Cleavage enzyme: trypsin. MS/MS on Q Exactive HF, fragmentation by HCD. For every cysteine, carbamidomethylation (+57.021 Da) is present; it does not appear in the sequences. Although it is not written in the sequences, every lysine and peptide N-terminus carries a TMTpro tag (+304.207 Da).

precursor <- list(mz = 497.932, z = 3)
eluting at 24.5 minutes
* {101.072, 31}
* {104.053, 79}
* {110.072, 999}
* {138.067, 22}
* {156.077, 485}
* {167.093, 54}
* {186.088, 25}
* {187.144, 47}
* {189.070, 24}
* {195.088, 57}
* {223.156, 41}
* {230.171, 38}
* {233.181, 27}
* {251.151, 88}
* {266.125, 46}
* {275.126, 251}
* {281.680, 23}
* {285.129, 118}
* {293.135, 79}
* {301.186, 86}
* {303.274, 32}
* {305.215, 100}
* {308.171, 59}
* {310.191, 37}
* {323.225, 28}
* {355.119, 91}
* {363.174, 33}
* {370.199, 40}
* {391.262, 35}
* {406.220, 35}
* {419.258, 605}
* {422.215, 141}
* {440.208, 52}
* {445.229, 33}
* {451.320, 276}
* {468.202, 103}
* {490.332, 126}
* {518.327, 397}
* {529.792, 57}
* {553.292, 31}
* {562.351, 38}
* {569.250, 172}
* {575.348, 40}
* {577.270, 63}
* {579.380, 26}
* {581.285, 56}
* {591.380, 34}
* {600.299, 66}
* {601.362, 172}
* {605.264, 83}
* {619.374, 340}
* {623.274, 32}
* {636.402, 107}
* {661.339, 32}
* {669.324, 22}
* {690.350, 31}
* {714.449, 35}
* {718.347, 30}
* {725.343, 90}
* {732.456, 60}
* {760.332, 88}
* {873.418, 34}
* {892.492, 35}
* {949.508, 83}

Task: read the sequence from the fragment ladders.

Given a precursor m/z of 497.932 and a charge of 3+, the neutral mass equals 1490.774 Da.

y ions, from the C-terminus, starting at water plus a proton (19.018):
y1 156.077: +137.059 = H
y2 293.135: +137.058 = H
y3 406.220: +113.085 = L/I
y5 600.299: +194.079 = a gap (could be G + H, in either order)
y6 760.332: +160.033 = C(+57.02)
y7 873.418: +113.086 = L/I
Gap from the last y ion to MH+: 618.36 = a gap (could be Q + W, after taking off the terminal +304.21, in either order)

The b series goes from the N-terminus, and its starting value is a proton (1.007):
b1 419.258: +418.251 = N with the terminal +304.21
b2 518.327: +99.069 = V
b3 619.374: +101.047 = T
b4 732.456: +113.082 = L/I
b5 892.492: +160.036 = C(+57.02)
b6 949.508: +57.016 = G

Given the precursor mass, the b ion at 949.508 and the y ion at 406.220 break bonds that are 137.06 apart: H

Spectrum assigned to NVTLCGHLHH (calc. 1490.774 Da). The masses do not tell L from I, so that choice is not read from the ladders.

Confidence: near certain
Peak assignments: 156.077: y1, 293.135: y2, 406.220: y3, 600.299: y5, 760.332: y6, 873.418: y7, 419.258: b1, 518.327: b2, 619.374: b3, 732.456: b4, 892.492: b5, 949.508: b6, 138.067: y1-H2O, 275.126: y2-H2O, 601.362: b3-H2O, 714.449: b4-H2O, 391.262: a1, 490.332: a2, 591.380: a3, 167.093: int. GH-CO, 195.088: int. GH, 223.156: int. HL-CO, 251.151: int. HL, 308.171: int. GHL, 355.119: int. CGH, 445.229: int. GHLH, 468.202: int. LCGH, 110.072: Imm-H, 305.215: tag ion